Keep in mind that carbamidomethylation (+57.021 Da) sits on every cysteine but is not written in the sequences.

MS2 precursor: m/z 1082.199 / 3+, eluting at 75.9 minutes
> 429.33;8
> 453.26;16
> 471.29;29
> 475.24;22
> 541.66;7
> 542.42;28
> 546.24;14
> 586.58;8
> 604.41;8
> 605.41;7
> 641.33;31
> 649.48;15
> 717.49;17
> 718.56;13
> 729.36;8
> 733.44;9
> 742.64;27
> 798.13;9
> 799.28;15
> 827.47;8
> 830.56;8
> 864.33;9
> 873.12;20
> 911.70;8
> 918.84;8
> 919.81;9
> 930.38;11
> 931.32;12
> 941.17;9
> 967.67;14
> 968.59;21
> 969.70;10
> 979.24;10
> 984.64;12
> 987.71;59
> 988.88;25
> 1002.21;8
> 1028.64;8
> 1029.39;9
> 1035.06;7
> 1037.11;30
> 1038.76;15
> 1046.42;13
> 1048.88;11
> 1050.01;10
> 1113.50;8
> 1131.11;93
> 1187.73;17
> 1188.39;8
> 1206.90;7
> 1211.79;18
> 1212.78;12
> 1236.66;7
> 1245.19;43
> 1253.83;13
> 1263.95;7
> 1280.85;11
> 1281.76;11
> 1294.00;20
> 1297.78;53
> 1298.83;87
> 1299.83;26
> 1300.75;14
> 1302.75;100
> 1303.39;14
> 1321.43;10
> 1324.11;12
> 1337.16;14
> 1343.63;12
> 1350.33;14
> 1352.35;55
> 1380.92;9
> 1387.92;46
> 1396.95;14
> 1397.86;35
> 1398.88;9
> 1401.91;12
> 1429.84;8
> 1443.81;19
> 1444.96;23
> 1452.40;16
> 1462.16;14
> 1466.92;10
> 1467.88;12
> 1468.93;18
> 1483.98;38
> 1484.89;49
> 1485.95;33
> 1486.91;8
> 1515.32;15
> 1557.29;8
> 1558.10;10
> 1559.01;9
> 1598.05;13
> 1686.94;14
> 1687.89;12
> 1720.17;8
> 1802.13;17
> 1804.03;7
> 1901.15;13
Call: [+27.9949]-VLTEAVDDITSVDDFLSVSENHILEDVNK
How sure: 75%
Lower-ranked matches: VLT[+27.9949]EAVDDITSVDDFLSVSENHILEDVNK (10%)
The fragments leave the site open.
Source protein: Catenin alpha-2 (Ctnna2, A0ABK0LFY4); Taxon: Rattus norvegicus; Measured neutral mass: 3243.575 Da
Interpreted peaks (first sequence):
453.26  b4-H2O
471.29  b4
475.24  y4
541.66  y9^2
542.42  b5
604.41  y5
641.33  b6
649.48  y11^2
717.49  y6
742.64  y13^2 or b14-H2O^2
799.28  y14^2
830.56  y7
930.38  y16^2
967.67  y8
984.64  b9
987.71  y17^2
1002.21  y27^3
1037.11  y18^2
1131.11  y20^2
1187.73  y21^2
1245.19  y22^2
1297.78  y11
1302.75  y23^2
1321.43  b24^2
1352.35  y24^2
1387.92  y25^2
1396.95  y12
1452.40  y26^2
1483.98  y13

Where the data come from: Taxon: Rattus norvegicus. Sample conditions: material: brain membranes; extract: affinity purified protein complexes, in-gel tryptic digest. Peptides were produced with trypsin as the protease. Instrument for these spectra: LTQ Orbitrap Elite. Fragment tolerance: 0.5 m/z.